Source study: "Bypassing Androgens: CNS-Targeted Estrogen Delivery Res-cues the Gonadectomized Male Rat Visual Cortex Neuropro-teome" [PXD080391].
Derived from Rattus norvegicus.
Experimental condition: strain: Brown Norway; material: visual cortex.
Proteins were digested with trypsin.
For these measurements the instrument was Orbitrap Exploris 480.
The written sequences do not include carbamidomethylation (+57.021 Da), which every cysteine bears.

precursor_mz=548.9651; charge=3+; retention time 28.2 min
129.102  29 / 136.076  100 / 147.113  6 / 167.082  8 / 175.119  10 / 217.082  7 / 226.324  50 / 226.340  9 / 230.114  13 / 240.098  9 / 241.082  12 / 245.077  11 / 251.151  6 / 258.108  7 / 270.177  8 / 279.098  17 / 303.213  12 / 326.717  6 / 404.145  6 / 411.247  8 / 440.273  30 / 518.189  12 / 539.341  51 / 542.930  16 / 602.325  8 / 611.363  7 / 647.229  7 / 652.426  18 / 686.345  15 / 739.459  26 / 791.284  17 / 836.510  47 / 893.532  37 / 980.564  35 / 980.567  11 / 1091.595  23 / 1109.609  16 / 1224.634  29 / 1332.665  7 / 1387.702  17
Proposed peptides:
* AKLHDVELHQVAER: low
Peak assignments: 175.12 = y(1)+, 602.33 = y(5)+, 1332.67 = y(11)+
Probable co-eluting peptide: QEYDESGPSIVHRK, charge 3, m/z 548.94; its peaks: 147.11 = y(1)+, 258.11 = b(2)+, 303.21 = y(2)+, 440.27 = y(3)+, 539.34 = y(4)+, 652.43 = y(5)+, 739.46 = y(6)+, 836.51 = y(7)+, 893.53 = y(8)+, 980.56 = y(9)+, 1109.61 = y(10)+, 1224.63 = y(11)+, 1387.70 = y(12)+